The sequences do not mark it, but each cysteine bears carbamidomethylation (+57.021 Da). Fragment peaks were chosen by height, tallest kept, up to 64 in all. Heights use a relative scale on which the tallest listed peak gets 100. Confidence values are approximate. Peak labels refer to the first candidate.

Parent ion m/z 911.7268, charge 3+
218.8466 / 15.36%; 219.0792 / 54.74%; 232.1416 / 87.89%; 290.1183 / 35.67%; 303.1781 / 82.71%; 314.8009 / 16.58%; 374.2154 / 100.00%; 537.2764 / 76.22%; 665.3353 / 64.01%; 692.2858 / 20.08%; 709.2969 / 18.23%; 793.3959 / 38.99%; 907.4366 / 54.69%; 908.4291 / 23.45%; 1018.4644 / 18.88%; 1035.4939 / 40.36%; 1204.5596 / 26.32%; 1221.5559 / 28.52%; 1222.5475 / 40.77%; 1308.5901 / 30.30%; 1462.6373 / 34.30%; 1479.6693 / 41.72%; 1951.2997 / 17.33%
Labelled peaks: b2 = 219.0792 | y2 = 232.1416 | b3 = 290.1183 | y3 = 303.1781 | y4 = 374.2154 | y5 = 537.2764 | y6 = 665.3353 | b7 = 709.2969 | y7 = 793.3959 | y8 = 907.4366 | y9-NH3 = 1018.4644 | y9 = 1035.4939 | y23++ = 1222.5475
Best hit: M[+15.9949]AATGNFGSDTWGNSGQQNQQYAAGR, fairly confident, 90%
Elemental formula: C112H165N37O42S
Monoisotopic mass: 2732.1634 Da
Precursor mass error: -1.7 ppm
Intensity explained: 74%
Bond coverage: 11 of 25
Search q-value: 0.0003
From protein: Uncharacterized protein (RvY_15624-1, A0A1D1VWR4)
Taxon: Ramazzottius varieornatus
Stretches of unproven order: M1-A2, T4-F7, G8-Q17, G25-R26

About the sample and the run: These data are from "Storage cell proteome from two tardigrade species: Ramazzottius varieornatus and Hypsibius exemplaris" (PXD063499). The study covers Ramazzottius varieornatus and Hypsibius exemplaris. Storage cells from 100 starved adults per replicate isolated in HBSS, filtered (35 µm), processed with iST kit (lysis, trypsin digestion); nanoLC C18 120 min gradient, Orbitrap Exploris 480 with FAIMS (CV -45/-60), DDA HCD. The sample: material: storage cells; treatment: starved 48 h. Digestion of the proteins employed trypsin. The measurements used Orbitrap Exploris 480 as the mass spectrometer and HCD for fragmentation.